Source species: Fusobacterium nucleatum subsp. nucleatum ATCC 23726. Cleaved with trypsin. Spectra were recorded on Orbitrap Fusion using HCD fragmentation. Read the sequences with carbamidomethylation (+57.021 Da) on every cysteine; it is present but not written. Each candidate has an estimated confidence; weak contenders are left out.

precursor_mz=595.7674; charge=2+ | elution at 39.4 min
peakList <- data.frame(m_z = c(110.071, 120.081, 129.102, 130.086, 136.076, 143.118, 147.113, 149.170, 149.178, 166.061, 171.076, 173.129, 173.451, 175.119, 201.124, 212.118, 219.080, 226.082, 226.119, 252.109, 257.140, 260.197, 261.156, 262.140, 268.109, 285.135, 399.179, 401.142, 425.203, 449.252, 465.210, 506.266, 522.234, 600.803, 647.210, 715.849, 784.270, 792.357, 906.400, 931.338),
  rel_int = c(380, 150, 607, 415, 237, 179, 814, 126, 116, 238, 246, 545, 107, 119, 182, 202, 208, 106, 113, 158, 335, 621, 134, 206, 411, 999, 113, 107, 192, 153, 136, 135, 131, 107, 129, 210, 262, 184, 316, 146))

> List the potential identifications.
FHNGNDMDIK
Confidence in the match: near certain

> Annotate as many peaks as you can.
b_2+ 285.135, y_1+ 147.113, y_2+ 260.197, y_1-H2O+ 129.102, y_1-NH3+ 130.086, immonium H 110.071, a_2+ 257.140, y_8+ 906.400, y_7+ 792.357, HN internal 252.109, immonium F 120.081, b_8+ 931.338, y_4+ 506.266, y_9++ 522.234, b_3+ 399.179, NGND internal 401.142